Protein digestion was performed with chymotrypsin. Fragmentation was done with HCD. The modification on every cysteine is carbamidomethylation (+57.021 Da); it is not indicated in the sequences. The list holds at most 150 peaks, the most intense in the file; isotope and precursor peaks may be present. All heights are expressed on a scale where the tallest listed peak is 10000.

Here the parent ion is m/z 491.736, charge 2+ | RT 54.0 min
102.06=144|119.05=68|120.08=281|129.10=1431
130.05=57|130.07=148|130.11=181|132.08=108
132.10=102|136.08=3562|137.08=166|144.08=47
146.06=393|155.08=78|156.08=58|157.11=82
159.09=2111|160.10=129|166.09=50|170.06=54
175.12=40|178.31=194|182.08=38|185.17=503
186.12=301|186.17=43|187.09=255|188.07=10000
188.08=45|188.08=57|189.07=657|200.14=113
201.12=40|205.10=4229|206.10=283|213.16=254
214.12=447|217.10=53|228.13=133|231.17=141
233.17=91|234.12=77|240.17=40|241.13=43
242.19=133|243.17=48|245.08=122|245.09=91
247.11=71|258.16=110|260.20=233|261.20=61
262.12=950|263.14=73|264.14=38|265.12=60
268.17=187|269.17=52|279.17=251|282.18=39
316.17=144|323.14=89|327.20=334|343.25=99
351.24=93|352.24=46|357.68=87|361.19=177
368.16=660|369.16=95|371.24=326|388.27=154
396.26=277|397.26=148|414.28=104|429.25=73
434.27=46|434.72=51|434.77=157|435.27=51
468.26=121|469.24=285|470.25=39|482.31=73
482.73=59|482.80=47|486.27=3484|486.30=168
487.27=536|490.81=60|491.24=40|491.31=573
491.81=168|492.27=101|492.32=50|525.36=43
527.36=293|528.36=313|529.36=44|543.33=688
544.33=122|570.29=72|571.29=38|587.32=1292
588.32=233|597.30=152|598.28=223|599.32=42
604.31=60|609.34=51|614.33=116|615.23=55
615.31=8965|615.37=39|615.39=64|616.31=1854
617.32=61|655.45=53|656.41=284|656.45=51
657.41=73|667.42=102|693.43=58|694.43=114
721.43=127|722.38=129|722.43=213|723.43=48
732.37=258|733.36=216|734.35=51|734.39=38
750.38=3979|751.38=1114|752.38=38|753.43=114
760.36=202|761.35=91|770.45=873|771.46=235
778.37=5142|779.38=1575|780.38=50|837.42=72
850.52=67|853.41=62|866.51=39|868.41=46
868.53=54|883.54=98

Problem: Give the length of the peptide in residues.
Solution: 7 residues.

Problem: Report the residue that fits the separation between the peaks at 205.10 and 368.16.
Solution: The match is tyrosine (Y): gap 163.06, residue mass 163.06.

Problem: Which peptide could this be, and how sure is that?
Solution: RTLDEYW
Confidence: 99%
Other possibilities: none found

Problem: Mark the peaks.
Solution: 205.10 is y1, 368.16 is y2, 258.16 is b2, 371.24 is b3, 486.27 is b4, 615.31 is b5, 778.37 is b6, 187.09 is y1-18, 241.13 is b2-17, 468.26 is b4-18, 469.24 is b4-17, 597.30 is b5-18, 598.28 is b5-17, 760.36 is b6-18, 761.35 is b6-17, 343.25 is a3, 587.32 is a5, 750.38 is a6, 482.73 is precursor-18^2, 245.08 is DE internal, 102.06 is imm E, 136.08 is imm Y, 159.09 is imm W, 137.08 is imm Y iso1, 160.10 is imm W iso1, 206.10 is y1 iso1, 369.16 is y2 iso1, 470.25 is b4-17 iso1, 487.27 is b4 iso1, 588.32 is a5 iso1, 616.31 is b5 iso1, 617.32 is b5 iso2, 751.38 is a6 iso1, 752.38 is a6 iso2, 779.38 is b6 iso1, 780.38 is b6 iso2